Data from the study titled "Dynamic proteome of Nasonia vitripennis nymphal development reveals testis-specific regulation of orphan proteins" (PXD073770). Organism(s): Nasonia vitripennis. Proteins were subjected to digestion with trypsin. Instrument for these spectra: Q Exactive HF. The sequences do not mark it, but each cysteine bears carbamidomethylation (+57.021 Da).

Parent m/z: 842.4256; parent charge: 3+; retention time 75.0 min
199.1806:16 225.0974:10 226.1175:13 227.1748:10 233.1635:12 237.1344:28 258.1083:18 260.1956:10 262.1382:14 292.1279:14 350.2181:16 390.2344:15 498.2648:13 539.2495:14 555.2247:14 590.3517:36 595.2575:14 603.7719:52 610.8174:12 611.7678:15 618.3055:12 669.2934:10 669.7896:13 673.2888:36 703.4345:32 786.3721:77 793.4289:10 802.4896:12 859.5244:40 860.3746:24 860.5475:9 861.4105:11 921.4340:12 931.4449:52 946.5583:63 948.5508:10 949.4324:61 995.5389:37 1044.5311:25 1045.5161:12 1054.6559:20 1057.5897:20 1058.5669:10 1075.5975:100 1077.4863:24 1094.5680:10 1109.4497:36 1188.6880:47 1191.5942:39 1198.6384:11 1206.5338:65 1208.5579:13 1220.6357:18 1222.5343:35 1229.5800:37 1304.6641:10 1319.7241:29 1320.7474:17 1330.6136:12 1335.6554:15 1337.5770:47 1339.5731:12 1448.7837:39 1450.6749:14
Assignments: 1075.5975 y10, 786.3721 b7, 1206.5338 b10, 946.5583 y9, 949.4324 b8, 603.7719 b10²⁺, 1188.6880 y11, 1337.5770 b11, 859.5244 y8, 1448.7837 y13, 673.2888 b6, 590.3517 y5, 703.4345 y6, 1319.7241 y12, 1077.4863 b9, 1057.5897 y10-H2O, 258.1083 internal QE, 390.2344 y3, 1450.6749 b12, 262.1382 y2, 292.1279 internal YQ, 539.2495 b9²⁺, 595.2575 b10-NH3²⁺, 669.7896 b11²⁺ isotope, 802.4896 y7, 669.2934 b11²⁺, 1058.5669 y10-NH3
Likeliest peptide: TREGNDLYQEMIESGVISLKDK (high)
Modifications: none
Calculated mass: 2524.2479 Da
Precursor error: +2.8 ppm
Intensity explained: 58%
Bond coverage: 14 of 21
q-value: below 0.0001
Protein match: ATP synthase subunit beta (A0A7M6UFJ1)
Measured neutral mass: 2524.255 Da
Order not fixed by the main ion series: T1-D6, S18-L19, D21-K22